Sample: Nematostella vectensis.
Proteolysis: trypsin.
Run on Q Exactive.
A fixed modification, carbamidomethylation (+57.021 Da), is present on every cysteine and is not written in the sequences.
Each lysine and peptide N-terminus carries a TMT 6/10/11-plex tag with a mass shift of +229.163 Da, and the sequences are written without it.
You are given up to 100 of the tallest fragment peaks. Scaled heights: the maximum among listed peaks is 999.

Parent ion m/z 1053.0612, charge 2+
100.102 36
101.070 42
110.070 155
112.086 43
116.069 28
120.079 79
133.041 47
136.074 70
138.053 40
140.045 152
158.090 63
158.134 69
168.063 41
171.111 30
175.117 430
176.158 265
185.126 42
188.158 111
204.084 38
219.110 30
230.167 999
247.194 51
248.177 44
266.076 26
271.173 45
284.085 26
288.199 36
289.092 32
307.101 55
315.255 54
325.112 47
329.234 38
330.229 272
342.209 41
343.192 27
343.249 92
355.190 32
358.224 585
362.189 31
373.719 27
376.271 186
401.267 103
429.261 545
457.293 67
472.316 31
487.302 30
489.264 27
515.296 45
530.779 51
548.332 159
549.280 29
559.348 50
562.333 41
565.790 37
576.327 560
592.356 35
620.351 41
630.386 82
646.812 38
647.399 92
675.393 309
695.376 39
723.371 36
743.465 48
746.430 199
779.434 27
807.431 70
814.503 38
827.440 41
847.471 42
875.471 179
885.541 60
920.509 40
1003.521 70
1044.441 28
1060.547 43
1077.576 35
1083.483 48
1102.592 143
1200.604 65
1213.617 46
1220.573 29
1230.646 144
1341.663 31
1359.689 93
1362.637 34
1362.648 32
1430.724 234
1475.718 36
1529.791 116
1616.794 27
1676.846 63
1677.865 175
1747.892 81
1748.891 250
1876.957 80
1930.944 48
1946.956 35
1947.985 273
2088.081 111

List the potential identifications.
QAFVAEQGCAALASIALR, 0.90

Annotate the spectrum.
ion	m/z
y1	175.117
y2	288.199
y4	472.316
y5	559.348
y6	630.386
y7	743.465
y8	814.503
y9	885.541
y11	1102.592
y12	1230.646
y13	1359.689
y14	1430.724
y15	1529.791
y16	1676.846
y17	1747.892
b1	358.224
b2	429.261
b3	576.327
b4	675.393
b5	746.430
b6	875.471
b7	1003.521
b8	1060.547
b9	1220.573
b11	1362.648
y1-17	158.090
y2-17	271.173
y3-17	342.209
y12-17	1213.617
a1	330.229
a2	401.267
a3	548.332
a4	647.399
a6	847.471
int. VA	171.111
int. AL	185.126
int. AF	219.110
int. GCA	289.092
int. ALAS	343.192
immonium Q	101.070
immonium R-17	112.086
immonium F	120.079
immonium C(cam)	133.041
cleaved tag	230.167

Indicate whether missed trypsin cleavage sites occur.
Zero missed sites.

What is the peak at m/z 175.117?
m/z 175.117: y1, the last residue (R), charge 1+.